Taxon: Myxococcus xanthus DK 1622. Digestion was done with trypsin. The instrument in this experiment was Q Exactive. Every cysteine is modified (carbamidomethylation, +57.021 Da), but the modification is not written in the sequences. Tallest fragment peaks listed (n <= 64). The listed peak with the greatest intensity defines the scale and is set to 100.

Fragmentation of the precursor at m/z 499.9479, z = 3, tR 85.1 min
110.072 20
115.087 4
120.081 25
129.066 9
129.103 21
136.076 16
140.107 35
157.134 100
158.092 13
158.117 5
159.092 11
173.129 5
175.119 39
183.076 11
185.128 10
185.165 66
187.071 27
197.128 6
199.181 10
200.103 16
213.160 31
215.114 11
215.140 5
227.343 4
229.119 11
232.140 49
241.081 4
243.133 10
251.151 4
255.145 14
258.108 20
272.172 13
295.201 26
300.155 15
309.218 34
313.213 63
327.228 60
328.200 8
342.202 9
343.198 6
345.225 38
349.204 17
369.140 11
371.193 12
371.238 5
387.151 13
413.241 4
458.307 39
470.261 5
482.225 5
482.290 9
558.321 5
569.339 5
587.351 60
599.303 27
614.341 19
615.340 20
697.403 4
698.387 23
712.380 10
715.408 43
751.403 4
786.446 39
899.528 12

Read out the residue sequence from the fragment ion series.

Precursor (3+) at m/z 499.9479: neutral mass 1496.822 Da.

Starting from water plus a proton (19.018), the y series reads from the C-terminus:
y1 175.119: +156.101 = R
y2 232.140: +57.021 = G
y3 345.225: +113.085 = L/I
y4 458.307: +113.082 = L/I
y5 587.351: +129.044 = E
y6 715.408: +128.057 = Q
y7 786.446: +71.038 = A
y8 899.528: +113.082 = L/I
Remaining mass between the last y ion and MH+: 598.30 = a stretch that the mass alone does not identify

The b ladder begins at 1.007 (a proton) and is read from the N-terminus:
b2 213.160: +212.153 = a gap (could be L/I + V, in either order)
b3 342.202: +129.042 = E
b4 413.241: +71.039 = A
b5 470.261: +57.020 = G
b6 599.303: +129.042 = E
b7 712.380: +113.077 = L/I

Sequence with mass gaps: (212.153 Da)EAGELAQELLGR. L stands for leucine or isoleucine, which have the same mass.

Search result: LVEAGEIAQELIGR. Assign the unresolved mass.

LV accounts for the 212.153 gap (calc. 212.152).
The whole peptide comes to 1496.820 Da, against 1496.822 measured.

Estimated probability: 99%
Ion assignments: 175.119 y1+ +R, 232.140 y2+ +G, 345.225 y3+ +I, 458.307 y4+ +L, 587.351 y5+ +E, 715.408 y6+ +Q, 786.446 y7+ +A, 899.528 y8+ +I, 213.160 b2+ +LV, 342.202 b3+ +E, 413.241 b4+ +A, 470.261 b5+ +G, 599.303 b6+ +E, 712.380 b7+ +I, 158.092 y1-NH3+, 215.114 y2-NH3+, 328.200 y3-NH3+, 569.339 y5-H2O+, 697.403 y6-H2O+, 698.387 y6-NH3+, 349.204 y6-H2O++, 185.165 a2+, 129.066 int AG, 157.134 int IA-CO, 185.128 int IA, 187.071 int GE, 200.103 int AQ, 215.140 int EI-CO, 229.119 int VE, 243.133 int EI, 258.108 int QE, 300.155 int VEA, 371.193 int QEL, 387.151 int EAGE